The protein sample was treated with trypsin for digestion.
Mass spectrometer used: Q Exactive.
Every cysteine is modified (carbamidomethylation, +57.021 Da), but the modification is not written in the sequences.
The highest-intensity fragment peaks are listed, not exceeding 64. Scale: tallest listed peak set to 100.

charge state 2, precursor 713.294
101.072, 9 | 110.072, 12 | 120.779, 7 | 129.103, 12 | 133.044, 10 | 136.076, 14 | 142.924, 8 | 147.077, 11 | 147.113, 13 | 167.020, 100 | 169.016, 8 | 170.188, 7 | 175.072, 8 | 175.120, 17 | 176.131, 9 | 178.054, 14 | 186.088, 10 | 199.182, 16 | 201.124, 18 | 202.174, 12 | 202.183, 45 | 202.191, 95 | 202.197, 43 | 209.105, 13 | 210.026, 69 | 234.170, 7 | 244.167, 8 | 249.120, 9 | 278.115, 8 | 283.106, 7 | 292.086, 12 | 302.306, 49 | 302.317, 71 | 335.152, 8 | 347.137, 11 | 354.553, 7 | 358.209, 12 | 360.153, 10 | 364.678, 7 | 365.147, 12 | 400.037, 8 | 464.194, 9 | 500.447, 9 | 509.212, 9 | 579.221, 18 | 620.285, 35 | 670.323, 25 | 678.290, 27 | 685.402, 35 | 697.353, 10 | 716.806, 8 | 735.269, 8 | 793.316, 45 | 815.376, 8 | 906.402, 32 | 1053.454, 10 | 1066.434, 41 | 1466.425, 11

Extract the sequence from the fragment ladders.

The 2+ precursor ion, m/z 713.294, has neutral mass 1424.573 Da.

y series, C-terminal end first, starting from the mass of water plus a proton (19.018):
y1 175.120: +156.102 = R
y2 335.152: +160.032 = C(+57.02)
y3 464.194: +129.042 = E
y4 579.221: +115.027 = D
y5 678.290: +99.069 = V
y6 793.316: +115.026 = D
y7 906.402: +113.086 = L/I
y8 1066.434: +160.032 = C(+57.02)
Step from the final y ion to the whole peptide (MH+): 359.15 = a stretch of undetermined residues

The b series is read from the N-terminus and starts from a proton (1.007):
b2 175.072: +174.065 = tentatively S + S
b4 360.153: +185.081 = maybe A + N, or G + Q; order not shown

That gives (174.065 Da)(185.081 Da)CLDVDECR; these steps do not settle the rest. I and L are not distinguished.

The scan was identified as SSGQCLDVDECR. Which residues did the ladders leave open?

The gap of 174.065 is SS, calculated 174.064.
The gap of 185.081 is GQ, calculated 185.080.
Whole peptide: calculated 1424.566 Da, measured 1424.573.

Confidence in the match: confident
Assignments: 175.120 = y1, 335.152 = y2, 464.194 = y3, 579.221 = y4, 678.290 = y5, 793.316 = y6, 906.402 = y7, 1066.434 = y8, 175.072 = b2, 360.153 = b4, 147.077 = a2, 101.072 = Q immonium, 133.044 = C(cam) immonium